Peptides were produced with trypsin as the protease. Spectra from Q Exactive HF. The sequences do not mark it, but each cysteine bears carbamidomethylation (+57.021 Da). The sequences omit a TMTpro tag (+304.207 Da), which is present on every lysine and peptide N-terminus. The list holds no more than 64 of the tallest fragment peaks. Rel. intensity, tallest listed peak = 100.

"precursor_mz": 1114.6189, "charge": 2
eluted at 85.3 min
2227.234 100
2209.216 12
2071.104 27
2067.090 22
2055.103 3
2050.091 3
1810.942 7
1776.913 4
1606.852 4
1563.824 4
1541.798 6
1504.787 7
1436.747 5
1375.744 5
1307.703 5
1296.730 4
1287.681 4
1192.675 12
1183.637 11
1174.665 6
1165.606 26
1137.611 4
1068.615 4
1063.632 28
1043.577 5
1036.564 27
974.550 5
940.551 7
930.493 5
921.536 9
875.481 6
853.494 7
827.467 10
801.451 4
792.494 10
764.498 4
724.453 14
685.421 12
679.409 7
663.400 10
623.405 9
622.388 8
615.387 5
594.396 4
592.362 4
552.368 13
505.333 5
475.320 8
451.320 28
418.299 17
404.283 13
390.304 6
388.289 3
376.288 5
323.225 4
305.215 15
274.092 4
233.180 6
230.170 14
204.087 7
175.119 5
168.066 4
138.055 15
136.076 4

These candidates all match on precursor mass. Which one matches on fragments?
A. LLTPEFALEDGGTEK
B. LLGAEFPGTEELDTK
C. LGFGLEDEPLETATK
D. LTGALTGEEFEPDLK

C
Number of matched b and y ions: 3 for A, 4 for B, 21 for C and 3 for D.

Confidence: 99%
Ions assigned:
- whole tag, 305.215
- a1, 390.304
- b1, 418.299
- y1, 451.320
- b2, 475.320
- y2, 552.368
- a3, 594.396
- b3, 622.388
- y3, 623.405
- b4, 679.409
- y4, 724.453
- a5, 764.498
- b5, 792.494
- y5, 853.494
- b6, 921.536
- b7, 1036.564
- y7, 1063.632
- a8, 1137.611
- b8, 1165.606
- y8-H2O, 1174.665
- y8, 1192.675
- y9, 1307.703
- b10, 1375.744
- y10, 1436.747
- b11, 1504.787
- y12, 1606.852
- y14, 1810.942